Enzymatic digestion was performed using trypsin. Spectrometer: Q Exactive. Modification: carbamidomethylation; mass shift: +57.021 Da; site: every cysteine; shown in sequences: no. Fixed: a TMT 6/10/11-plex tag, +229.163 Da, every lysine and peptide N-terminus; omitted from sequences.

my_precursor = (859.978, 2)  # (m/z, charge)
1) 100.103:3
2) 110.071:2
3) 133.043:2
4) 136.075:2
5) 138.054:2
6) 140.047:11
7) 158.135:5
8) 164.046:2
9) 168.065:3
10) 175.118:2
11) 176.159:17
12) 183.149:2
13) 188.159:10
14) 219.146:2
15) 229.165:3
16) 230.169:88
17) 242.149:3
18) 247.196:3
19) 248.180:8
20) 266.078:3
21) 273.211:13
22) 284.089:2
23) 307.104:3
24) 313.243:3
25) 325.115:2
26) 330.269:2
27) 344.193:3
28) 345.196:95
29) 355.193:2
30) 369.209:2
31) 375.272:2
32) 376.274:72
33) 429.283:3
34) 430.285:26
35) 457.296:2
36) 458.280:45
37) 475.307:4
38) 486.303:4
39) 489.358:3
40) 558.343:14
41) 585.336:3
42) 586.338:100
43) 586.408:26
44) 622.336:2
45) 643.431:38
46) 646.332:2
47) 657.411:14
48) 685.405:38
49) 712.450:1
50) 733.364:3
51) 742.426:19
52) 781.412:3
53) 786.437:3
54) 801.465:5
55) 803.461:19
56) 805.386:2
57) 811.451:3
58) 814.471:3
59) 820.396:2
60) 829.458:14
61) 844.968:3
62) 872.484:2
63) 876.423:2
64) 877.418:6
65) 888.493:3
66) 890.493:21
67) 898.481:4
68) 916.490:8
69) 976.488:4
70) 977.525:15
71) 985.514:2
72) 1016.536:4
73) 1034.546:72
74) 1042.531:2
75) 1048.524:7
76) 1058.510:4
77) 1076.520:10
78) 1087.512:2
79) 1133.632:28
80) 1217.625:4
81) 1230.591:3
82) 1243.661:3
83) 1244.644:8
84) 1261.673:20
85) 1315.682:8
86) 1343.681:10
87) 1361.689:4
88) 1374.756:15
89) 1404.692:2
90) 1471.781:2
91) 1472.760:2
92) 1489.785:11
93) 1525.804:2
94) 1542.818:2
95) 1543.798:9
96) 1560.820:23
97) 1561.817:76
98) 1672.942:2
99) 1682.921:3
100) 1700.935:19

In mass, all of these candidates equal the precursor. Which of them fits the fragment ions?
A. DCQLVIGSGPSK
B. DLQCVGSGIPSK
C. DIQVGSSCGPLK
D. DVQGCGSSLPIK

Answer C: DIQVGSSCGPLK.

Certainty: secure
Assignments:
| m/z | ion |
|---|---|
| 133.043 | immonium C(cam) |
| 230.169 | whole tag |
| 242.149 | internal IQ |
| 345.196 | b1 |
| 376.274 | y1 |
| 430.285 | a2 |
| 458.280 | b2 |
| 489.358 | y2 |
| 558.343 | a3 |
| 586.338 | b3 |
| 586.408 | y3 |
| 622.336 | y10-H2O(2+) |
| 643.431 | y4 |
| 657.411 | a4 |
| 685.405 | b4 |
| 742.426 | b5 |
| 786.437 | y5-NH3 |
| 801.465 | a6 |
| 803.461 | y5 |
| 811.451 | b6-H2O |
| 829.458 | b6 |
| 872.484 | y6-H2O |
| 888.493 | a7 |
| 890.493 | y6 |
| 898.481 | b7-H2O |
| 916.490 | b7 |
| 977.525 | y7 |
| 1016.536 | y8-H2O |
| 1034.546 | y8 |
| 1048.524 | a8 |
| 1058.510 | b8-H2O |
| 1076.520 | b8 |
| 1230.591 | b10 |
| 1243.661 | y10-H2O |
| 1244.644 | y10-NH3 |
| 1261.673 | y10 |
| 1315.682 | a11 |
| 1343.681 | b11 |
| 1374.756 | y11 |